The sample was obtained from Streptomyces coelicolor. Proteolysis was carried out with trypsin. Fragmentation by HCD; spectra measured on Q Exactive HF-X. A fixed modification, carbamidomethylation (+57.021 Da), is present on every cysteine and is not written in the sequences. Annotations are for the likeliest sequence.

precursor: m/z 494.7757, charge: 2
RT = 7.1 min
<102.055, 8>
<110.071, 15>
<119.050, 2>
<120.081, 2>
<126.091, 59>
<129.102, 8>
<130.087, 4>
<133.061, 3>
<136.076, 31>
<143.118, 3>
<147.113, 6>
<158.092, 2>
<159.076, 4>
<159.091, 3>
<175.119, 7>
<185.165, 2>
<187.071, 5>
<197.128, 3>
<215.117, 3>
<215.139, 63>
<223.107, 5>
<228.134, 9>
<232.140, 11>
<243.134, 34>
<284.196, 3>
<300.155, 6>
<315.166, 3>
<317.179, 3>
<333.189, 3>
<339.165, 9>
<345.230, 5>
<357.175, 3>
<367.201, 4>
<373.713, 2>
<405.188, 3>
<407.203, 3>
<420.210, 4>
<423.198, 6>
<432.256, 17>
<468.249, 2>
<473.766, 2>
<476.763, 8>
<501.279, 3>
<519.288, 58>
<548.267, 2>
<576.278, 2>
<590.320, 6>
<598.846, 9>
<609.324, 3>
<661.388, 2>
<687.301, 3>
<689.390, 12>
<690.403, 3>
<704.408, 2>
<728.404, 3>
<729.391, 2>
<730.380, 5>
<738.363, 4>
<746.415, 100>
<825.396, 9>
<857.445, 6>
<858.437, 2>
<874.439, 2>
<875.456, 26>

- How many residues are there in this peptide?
  It contains 9 residues.

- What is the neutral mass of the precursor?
  It comes to 987.537 Da, via (m/z − 1.00728) × 2.

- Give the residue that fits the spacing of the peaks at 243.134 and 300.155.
  The spacing comes out at 57.021. That corresponds to glycine (G), residue mass 57.021.

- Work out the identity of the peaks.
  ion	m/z
y1	175.119
y2	232.140
y4	432.256
y5	519.288
y6	689.390
y7	746.415
y7^2	373.713
y8	875.456
b2	243.134
b3	300.155
y1-17	158.092
y5-18	501.279
y7-18	728.404
y7-17	729.391
y8-18	857.445
y8-17	858.437
a2	215.139
internal EG-28	159.076
internal EG	187.071
internal GK(ac)	228.134
internal GK(ac)S	315.166
internal EGK(ac)-18	339.165
internal EGK(ac)	357.175
Imm-E	102.055
Imm-K(ac)-17	126.091
Imm-K(ac)	143.118

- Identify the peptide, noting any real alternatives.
  - LEGK(ac)SSLGR: 99%

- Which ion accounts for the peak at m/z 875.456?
  Identity of m/z 875.456: y8 - the last 8 residues (EGKSSLGR), charge 1+.

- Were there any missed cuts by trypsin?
  None were missed.